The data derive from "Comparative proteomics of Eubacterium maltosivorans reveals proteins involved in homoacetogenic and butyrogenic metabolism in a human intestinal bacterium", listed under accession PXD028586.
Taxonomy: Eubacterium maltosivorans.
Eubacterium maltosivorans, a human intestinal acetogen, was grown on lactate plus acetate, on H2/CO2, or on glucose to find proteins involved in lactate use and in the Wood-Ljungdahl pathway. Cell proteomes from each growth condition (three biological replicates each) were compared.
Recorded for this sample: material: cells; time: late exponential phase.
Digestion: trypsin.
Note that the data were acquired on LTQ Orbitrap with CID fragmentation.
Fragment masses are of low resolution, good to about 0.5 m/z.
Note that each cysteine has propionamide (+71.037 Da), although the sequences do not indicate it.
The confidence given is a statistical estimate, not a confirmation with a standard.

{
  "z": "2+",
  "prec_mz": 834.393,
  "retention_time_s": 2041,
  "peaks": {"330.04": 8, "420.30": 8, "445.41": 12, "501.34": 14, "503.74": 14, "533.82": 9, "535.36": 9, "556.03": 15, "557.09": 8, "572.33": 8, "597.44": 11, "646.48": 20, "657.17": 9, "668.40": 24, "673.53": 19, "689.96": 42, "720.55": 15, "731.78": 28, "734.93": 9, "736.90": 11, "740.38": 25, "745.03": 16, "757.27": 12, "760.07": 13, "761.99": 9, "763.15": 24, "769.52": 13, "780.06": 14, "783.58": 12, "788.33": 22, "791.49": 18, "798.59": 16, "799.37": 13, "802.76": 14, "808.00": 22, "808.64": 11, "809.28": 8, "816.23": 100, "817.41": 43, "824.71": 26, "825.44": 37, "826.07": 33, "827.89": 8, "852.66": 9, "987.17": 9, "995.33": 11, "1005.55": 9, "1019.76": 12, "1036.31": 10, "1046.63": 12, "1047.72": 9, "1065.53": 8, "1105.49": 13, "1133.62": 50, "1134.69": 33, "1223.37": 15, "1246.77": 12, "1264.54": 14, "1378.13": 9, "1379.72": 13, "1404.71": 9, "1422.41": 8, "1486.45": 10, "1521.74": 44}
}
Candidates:
  STTNMSEEDIDKAVK - 0.99
Modifications: none; Formula: C67H114N18O29S; Matched intensity: 32%; Bonds covered: 9 of 14; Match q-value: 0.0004; Protein: Chaperone protein DnaK (dnaK, A0A4P9CEY8); Position in protein: 476-490; Measured neutral mass: 1666.771 Da; Stretches of unproven order: S1-T2, I10-D11, K12-V14
Peak identities:
m/z 445.41: y4+
m/z 535.36: b5+
m/z 673.53: y6+
m/z 689.96: y12++
m/z 740.38: y13++
m/z 788.33: y7+
m/z 825.44: prec-H2O++
m/z 995.33: b9+
m/z 1046.63: y9+
m/z 1047.72: y9+ isotope
m/z 1133.62: y10+
m/z 1134.69: y10+ isotope
m/z 1223.37: b11+
m/z 1264.54: y11+
m/z 1404.71: b13-H2O+
m/z 1521.74: b14+